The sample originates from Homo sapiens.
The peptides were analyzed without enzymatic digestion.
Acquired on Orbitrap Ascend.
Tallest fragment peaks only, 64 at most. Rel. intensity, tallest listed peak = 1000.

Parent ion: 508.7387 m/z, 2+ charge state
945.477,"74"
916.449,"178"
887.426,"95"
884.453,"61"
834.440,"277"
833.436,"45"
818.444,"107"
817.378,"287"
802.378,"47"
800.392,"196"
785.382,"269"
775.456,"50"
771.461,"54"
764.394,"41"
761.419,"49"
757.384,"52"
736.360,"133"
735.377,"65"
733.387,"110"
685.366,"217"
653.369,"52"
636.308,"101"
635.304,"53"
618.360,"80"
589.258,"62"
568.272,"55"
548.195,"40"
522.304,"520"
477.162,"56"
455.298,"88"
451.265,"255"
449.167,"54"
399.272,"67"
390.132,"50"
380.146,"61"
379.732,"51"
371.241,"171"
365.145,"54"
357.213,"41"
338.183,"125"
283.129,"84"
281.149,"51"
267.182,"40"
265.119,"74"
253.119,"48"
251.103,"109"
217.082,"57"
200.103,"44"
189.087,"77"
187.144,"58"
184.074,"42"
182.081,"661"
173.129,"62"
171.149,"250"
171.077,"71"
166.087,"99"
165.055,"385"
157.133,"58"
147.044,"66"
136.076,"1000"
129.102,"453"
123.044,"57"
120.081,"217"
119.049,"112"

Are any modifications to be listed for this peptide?
No, none.

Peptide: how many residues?
Peptide length = 8 residues.

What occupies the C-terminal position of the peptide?
That is tyrosine (Y).

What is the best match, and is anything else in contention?
ESDYALRY (very strong, 99%)

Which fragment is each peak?
136.08 [immonium Y], 182.08 [y1], 189.09 [a2], 217.08 [b2], 338.18 [y2], 451.27 [y3], 477.16 [b4-H2O], 522.30 [y4], 548.20 [b5-H2O], 685.37 [y5], 800.39 [y6], 817.38 [b7-H2O], 887.43 [y7]

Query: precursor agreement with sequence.
Against the calculated m/z of 508.7378, the error is +1.7 ppm.

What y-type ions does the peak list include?
y1, y2, y3, y4, y5, y6 and y7.

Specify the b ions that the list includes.
b2.

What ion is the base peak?
m/z 136.076 is immonium Y: the immonium ion of tyrosine.